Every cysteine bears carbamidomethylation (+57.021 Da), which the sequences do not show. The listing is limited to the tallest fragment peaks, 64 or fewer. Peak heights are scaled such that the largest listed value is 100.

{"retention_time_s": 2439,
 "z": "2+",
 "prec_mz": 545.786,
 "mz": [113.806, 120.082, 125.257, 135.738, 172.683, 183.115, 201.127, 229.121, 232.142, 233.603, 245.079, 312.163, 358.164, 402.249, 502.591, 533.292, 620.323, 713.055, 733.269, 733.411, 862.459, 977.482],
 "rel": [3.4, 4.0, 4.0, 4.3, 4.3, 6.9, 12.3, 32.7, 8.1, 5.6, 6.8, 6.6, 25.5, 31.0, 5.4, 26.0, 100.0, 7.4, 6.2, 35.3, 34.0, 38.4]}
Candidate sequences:
1. LDELSMGLGR	firm, 99%
Molecular formula: C45H79N13O16S; Calculated mass: 1089.5488 Da; Bond coverage: 7 of 9; Protein match: Synaptosomal-associated protein 29 (SNAP29, O95721); Location: 206-215; Organism: Homo sapiens; Residues whose order the peaks leave open: G7-L8, G9-R10
Peak labels: 232.142: y2; 402.249: y4; 533.292: y5; 620.323: y6; 733.411: y7; 862.459: y8; 977.482: y9; 229.121: b2; 358.164: b3; 201.127: a2; 245.079: internal-DE

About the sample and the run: Organism: Homo sapiens. MS/MS fragmentation: HCD.